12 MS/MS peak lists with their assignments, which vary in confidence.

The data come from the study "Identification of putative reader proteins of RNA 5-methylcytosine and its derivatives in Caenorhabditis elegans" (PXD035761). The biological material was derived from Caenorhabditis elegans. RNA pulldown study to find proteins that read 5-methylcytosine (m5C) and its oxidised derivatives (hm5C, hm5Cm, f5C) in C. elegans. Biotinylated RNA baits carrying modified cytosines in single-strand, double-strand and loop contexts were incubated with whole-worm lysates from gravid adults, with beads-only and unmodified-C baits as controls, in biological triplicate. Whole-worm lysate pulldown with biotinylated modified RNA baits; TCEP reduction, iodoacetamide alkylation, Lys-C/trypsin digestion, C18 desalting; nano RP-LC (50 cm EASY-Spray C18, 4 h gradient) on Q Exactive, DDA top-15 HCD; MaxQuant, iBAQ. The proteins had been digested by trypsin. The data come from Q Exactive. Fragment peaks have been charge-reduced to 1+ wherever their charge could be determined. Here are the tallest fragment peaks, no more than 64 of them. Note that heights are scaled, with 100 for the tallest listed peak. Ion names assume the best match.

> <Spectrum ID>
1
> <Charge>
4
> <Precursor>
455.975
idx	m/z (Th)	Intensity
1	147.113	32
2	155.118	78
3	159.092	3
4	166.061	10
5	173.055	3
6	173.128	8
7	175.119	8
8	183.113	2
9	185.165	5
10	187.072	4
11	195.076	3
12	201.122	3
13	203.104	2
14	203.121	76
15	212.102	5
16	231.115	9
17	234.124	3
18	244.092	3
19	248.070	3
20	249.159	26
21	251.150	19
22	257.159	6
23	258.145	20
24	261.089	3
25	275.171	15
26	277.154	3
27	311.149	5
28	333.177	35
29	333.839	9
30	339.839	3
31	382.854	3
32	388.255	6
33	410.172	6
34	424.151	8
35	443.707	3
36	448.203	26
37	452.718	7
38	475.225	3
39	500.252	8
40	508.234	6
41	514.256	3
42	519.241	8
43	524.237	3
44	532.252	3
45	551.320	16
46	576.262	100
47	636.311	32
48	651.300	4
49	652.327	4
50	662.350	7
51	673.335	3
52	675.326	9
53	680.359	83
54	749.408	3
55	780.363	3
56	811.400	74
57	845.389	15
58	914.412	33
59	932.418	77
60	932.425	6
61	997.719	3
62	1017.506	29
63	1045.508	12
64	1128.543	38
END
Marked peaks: y1 = 147.113; y3 = 333.177; y4 = 448.203; y5 = 519.241; y6 = 576.262; y7 = 675.326; b2 = 251.150; b5 = 673.335; b7 = 845.389; b8 = 932.425; b9 = 1045.508; b10 3+ = 382.854; y2-H2O = 258.145; b8-H2O = 914.412; b9-H2O 2+ = 514.256; b10-H2O = 1128.543; a9 = 1017.506; int(GAD) = 244.092
Best match: LHDLH(cam)GDSITVGADGEK
Confidence: moderate
Could also be: LHD(cam)LHGDSITVGADGEK - very low
These differ only in where the modification sits.

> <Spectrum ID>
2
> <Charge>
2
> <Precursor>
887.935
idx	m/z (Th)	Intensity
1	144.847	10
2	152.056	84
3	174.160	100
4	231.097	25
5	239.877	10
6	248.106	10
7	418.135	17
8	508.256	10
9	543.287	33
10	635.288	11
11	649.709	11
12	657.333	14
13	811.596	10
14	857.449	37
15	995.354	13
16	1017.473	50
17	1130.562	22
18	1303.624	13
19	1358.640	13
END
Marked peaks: y5 = 543.287; y6 = 657.333; y8 = 857.449; y9 = 1017.473; y10 = 1130.562
Best match: ILC(cam)EQLC(cam)SLNPGVDR at M+1
Confidence: high

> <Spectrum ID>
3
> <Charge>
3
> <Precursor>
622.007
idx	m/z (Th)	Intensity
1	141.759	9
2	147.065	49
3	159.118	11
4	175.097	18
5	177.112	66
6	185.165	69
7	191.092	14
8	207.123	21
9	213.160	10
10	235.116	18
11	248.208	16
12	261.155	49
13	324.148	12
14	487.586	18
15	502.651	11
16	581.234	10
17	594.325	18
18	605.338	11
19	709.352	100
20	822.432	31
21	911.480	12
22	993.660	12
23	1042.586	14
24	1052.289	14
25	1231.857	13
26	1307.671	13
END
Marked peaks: y2 = 261.155; y5 = 594.325; y6 = 709.352; y7 = 822.432; y12 = 1307.671; b2 = 213.160; b10 = 1042.586; b9-H2O = 911.480; a2 = 185.165
Best match: VLDTKN(deam)GISLIDFSVNK
Confidence: high

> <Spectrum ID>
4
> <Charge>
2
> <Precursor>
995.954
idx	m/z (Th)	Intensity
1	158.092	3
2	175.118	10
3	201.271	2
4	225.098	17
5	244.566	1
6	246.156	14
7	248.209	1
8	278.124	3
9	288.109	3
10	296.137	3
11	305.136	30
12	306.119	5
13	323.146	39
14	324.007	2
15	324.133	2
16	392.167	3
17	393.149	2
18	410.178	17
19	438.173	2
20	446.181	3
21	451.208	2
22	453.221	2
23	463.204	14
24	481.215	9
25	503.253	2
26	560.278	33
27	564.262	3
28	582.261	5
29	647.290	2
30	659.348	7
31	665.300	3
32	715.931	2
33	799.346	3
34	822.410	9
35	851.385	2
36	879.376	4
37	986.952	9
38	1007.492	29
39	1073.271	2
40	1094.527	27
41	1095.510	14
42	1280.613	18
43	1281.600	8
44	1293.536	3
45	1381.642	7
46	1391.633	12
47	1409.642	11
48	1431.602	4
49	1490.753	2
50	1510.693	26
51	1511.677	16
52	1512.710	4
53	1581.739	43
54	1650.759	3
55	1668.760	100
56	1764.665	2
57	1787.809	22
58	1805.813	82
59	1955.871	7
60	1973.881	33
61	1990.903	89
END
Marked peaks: y1 = 175.118; y2 = 246.156; y5 = 503.253; y6 = 560.278; y7 = 659.348; y8 = 822.410; y10 = 1007.492; y11 = 1094.527; y12 = 1280.613; y13 = 1409.642; y14 = 1510.693; y15 = 1581.739; y16 = 1668.760; y17 = 1805.813; b3 = 323.146; b4 = 410.178; b5 = 481.215; b6 = 582.261; y13-H2O = 1391.633; y16-H2O = 1650.759; y17-H2O = 1787.809; b3-H2O = 305.136; b3-NH3 = 306.119; b4-H2O = 392.167; b4-NH3 = 393.149; b5-H2O = 463.204; b8-H2O = 879.376; a2 = 158.092; a5 = 453.221; parent-H2O 2+ = 986.952; parent = 1990.903; int(HS) = 225.098; int(AHS-H2O) = 278.124; int(AHS) = 296.137
Best match: NAHSATT(fo)WSGQYVGGAEAR
Confidence: high

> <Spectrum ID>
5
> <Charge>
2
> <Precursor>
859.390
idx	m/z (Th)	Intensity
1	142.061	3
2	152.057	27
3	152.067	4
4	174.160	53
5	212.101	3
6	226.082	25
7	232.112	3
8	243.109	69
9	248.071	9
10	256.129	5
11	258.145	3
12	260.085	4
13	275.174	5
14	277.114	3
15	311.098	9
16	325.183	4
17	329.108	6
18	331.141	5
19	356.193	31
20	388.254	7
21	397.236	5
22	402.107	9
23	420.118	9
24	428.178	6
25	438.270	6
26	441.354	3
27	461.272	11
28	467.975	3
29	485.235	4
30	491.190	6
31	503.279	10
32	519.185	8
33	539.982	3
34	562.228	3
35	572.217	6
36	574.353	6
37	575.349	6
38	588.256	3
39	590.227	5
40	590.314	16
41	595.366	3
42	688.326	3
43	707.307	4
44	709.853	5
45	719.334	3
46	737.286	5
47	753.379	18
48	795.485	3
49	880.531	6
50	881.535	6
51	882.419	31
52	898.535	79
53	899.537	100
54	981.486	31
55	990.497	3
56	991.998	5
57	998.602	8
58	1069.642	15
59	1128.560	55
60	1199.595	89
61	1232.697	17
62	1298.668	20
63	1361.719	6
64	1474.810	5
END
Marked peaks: y2 = 275.174; y3 = 388.254; y4 = 503.279; y5 = 590.314; y6 = 753.379; y7 = 882.419; y8 = 981.486; y9 = 1128.560; y10 = 1199.595; y11 = 1298.668; b3 = 260.085; b4 = 420.118; b5 = 519.185; b6 = 590.227; b7 = 737.286; y2-NH3 = 258.145; b4-H2O = 402.107; b6-H2O = 572.217; a5 = 491.190; a6 = 562.228; int(C(cam)VA) = 331.141
Best match: N(deam)GSC(cam)VAFVEYSDLQK
Confidence: very high

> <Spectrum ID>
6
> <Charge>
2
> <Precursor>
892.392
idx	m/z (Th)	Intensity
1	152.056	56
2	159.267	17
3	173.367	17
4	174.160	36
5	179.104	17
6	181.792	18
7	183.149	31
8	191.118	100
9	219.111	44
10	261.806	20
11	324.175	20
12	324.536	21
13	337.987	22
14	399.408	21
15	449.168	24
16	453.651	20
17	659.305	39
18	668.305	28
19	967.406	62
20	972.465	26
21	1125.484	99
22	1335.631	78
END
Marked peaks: y9 = 967.406; y11 = 1125.484; y13 = 1335.631; y13 2+ = 668.305; b2 = 219.111; b4 = 449.168; b6 = 659.305; a2 = 191.118
Best match: AFDDPLGTGSADREDAF
Confidence: moderate

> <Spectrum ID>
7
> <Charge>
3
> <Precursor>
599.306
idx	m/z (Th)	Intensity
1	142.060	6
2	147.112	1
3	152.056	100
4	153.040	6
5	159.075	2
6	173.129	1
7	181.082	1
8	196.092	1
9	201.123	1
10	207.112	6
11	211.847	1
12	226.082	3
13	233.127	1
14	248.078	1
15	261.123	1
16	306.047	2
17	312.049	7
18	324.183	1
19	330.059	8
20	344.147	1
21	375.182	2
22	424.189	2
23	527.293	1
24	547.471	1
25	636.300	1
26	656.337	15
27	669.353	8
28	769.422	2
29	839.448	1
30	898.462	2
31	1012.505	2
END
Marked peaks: y1 = 147.112; y5 = 669.353; b4 = 527.293; b5 = 656.337; b6 = 769.422; b7 = 898.462; b8 = 1012.505
Best match: LREQEIENNPYYVK at M+1
Confidence: very high

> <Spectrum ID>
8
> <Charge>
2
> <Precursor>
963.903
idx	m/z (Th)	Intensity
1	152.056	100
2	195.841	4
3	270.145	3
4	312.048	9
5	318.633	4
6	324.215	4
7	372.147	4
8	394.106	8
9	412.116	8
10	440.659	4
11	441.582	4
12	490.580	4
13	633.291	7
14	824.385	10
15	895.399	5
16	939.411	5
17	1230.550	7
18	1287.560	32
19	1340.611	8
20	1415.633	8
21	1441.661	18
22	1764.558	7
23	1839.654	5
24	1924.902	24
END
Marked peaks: y7 = 824.385; y8 = 939.411; y10 = 1230.550; y11 = 1287.560
Best match: C(cam)SYVQ(deam)GQYDTSEGFQR at M+1
Confidence: moderate
Could also be: C(cam)SYVQGQYDTSEGFQR at M+2 - very low
A deamidated peptide is hard to tell from a heavier isotope of the unmodified one.

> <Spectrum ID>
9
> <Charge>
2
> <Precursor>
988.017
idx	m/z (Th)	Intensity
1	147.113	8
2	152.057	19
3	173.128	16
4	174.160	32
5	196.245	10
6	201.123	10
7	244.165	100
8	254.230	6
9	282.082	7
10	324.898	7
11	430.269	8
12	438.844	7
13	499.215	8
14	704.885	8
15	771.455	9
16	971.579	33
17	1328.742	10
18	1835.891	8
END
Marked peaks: y1 = 147.113; y2 = 244.165; y4 = 430.269; y7 = 771.455; y9 = 971.579; b2 = 201.123; b5-NH3 = 499.215; a2 = 173.128
Best match: SLSNNMENLSIIEVSVPK at M+1
Confidence: high

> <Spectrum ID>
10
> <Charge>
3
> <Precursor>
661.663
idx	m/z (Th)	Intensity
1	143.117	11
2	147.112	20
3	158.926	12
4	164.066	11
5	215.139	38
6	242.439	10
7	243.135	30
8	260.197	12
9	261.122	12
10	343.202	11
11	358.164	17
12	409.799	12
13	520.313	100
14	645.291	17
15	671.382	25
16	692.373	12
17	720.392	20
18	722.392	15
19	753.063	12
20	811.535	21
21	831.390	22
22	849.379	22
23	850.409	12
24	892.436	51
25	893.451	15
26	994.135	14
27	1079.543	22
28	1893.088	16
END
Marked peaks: y1 = 147.112; y2 = 260.197; y4 = 520.313; y6 = 720.392; y8 = 892.436; b4 = 343.202; b7 = 645.291; b9 = 849.379; b9-H2O = 831.390; int(PY) = 261.122
Best match: TGLAC(cam)AAFGLQGDAEPYIK at M+1
Confidence: high

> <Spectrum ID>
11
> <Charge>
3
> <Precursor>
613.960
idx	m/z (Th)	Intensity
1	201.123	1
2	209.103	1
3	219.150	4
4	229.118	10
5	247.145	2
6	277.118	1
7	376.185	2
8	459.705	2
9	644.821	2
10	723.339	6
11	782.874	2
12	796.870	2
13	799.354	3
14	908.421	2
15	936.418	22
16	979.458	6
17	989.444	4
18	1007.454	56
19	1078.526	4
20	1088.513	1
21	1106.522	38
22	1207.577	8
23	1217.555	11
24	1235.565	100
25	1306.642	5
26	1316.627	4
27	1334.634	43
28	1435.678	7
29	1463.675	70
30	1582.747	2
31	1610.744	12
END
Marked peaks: -
Best match: unidentified

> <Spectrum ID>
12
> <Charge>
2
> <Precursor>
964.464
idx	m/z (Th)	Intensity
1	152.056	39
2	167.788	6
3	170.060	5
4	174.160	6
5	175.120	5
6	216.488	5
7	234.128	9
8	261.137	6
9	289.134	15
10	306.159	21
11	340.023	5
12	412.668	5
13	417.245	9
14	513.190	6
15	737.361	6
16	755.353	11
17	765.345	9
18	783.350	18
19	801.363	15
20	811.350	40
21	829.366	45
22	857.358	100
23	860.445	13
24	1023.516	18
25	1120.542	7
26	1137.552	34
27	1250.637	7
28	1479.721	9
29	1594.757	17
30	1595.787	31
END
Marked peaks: y1 = 175.120; y3 = 417.245; y7 = 860.445; y8 = 1023.516; y9 = 1137.552; y10 = 1250.637; y13 = 1479.721; y14 = 1594.757; y9-NH3 = 1120.542; a2 = 306.159
Best match: WFN(deam)GATLNYTENVIER
Confidence: high